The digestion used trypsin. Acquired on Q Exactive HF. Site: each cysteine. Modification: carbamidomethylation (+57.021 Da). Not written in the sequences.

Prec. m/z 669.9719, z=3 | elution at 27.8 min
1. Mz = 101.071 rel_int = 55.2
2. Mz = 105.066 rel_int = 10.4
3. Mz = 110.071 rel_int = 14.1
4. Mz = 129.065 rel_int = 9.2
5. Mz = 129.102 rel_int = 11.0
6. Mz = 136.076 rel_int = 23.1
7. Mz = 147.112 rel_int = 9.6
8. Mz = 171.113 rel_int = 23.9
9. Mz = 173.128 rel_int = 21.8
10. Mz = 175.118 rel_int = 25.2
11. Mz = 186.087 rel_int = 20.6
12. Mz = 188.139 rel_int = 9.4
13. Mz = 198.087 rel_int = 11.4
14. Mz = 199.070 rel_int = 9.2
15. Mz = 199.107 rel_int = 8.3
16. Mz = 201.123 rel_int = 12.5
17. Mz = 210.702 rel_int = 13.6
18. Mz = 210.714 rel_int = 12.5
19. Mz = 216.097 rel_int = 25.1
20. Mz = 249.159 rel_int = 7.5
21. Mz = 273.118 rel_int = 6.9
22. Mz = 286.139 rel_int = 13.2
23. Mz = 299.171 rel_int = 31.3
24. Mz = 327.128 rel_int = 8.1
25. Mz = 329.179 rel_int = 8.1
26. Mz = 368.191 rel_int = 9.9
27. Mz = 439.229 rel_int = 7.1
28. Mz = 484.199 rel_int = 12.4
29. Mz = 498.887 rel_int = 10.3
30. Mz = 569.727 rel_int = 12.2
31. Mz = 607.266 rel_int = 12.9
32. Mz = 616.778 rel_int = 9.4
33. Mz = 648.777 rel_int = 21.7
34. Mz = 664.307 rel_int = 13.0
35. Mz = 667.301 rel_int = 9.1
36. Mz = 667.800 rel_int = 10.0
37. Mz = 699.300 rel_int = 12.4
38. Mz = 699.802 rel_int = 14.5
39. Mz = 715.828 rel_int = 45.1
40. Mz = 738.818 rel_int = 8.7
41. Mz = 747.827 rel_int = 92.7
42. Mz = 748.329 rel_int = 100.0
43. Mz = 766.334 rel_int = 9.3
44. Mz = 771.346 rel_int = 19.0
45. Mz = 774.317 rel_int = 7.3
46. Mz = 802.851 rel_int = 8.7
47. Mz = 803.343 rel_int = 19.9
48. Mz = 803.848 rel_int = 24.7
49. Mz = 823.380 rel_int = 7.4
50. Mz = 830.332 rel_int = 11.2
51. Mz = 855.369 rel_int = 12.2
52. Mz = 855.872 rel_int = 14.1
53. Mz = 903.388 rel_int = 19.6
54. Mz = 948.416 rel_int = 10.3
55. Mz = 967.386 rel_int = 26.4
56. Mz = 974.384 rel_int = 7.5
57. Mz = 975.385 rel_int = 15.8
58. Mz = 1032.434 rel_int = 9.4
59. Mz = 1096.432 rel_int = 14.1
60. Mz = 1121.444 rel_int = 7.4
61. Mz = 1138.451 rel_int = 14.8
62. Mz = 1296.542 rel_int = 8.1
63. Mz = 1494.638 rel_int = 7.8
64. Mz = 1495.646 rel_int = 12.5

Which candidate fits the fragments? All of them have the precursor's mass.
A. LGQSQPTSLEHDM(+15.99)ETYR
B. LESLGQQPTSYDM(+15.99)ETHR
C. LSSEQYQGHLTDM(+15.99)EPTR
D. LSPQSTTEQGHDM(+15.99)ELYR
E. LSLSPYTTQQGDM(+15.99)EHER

LGQSQPTSLEHDM(+15.99)ETYR, option A.

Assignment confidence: 0.99
Peak annotations:
748.329,y12++ iso1
747.827,y12++
101.071,imm. Q
715.828,y12-CH4SO++
299.171,b3
967.386,y7
175.118,y1
803.848,y13-NH3++ iso1
171.113,b2
136.076,imm. Y
648.777,y10++
803.343,y13-NH3++
903.388,y7-CH4SO
699.802,y11++ iso1
855.872,y14++ iso1
110.071,imm. H
1096.432,y8
286.139,int PTS
1495.646,y12 iso1
699.300,y11++
484.199,y7++
855.369,y14++
830.332,y6
667.800,y11-CH4SO++ iso1
368.191,b4-H2O
616.778,y10-CH4SO++
1032.434,y8-CH4SO
766.334,y6-CH4SO
667.301,y11-CH4SO++
738.818,y12-H2O++
802.851,y13-H2O++
1296.542,y10
1494.638,y12
439.229,y3
273.118,int GQS